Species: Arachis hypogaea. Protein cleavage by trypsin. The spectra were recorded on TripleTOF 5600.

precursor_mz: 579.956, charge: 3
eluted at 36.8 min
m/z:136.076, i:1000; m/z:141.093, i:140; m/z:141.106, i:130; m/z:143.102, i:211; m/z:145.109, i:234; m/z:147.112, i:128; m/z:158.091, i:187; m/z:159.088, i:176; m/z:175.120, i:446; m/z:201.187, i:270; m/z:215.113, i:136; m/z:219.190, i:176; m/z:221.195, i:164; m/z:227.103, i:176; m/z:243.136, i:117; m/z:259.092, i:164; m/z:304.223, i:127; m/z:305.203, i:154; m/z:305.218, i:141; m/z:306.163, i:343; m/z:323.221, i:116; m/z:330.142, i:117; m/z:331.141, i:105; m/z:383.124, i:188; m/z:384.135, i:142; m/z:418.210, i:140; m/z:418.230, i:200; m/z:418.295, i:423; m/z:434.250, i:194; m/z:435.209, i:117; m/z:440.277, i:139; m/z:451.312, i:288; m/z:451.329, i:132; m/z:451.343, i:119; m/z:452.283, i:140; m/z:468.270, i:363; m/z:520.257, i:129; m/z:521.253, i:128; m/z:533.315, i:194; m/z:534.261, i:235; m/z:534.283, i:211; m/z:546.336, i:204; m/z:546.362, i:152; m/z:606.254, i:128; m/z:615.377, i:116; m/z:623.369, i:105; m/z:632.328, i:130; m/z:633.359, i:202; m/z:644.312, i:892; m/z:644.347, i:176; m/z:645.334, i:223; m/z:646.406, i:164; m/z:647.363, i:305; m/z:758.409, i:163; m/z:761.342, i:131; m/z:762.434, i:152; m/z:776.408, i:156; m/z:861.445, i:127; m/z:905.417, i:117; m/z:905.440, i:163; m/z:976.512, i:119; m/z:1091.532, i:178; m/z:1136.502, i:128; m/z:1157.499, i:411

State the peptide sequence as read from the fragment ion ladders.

The precursor sits at m/z 579.956 with charge 3+, so the neutral mass is 1736.846 Da.

Starting from water plus a proton (19.018), the y series reads from the C-terminus:
y1 175.120: +156.102 = R
y2 306.163: +131.043 = M
y3 435.209: +129.046 = E
y4 534.261: +99.052 = V
y5 647.363: +113.102 = L/I
y6 776.408: +129.045 = E
y7 905.440: +129.032 = E
Remainder from the last y ion to MH+: 832.41 = a stretch that the mass alone does not identify

b ladder (N-terminus first), start = proton (1.007):
b1 418.295: +417.288 = L/I with the terminal +304.21
b2 546.362: +128.067 = Q
b4 762.434: +216.072 = a gap, perhaps D + T, or E + S

Joining the ladders at b 762.434 and y 905.440: 70.99 = A

These steps get as far as [iTRAQ8plex]-LQ<216.072>AEELVEMR, leaving the gaps open. L is written for L/I.

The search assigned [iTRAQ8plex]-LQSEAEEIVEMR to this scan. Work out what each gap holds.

216.072 Da is SE, whose residues add up to 216.075.
Its calculated mass is 1736.892 Da, and the precursor gives 1736.846.

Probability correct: 99%
Fragment annotation:
y1-NH3	158.091
y1	175.120
y2	306.163
b1	418.295
y3	435.209
y4	534.261
b2	546.362
b3-H2O	615.377
y5	647.363
b4	762.434
y6	776.408
y7	905.440
b7	1091.532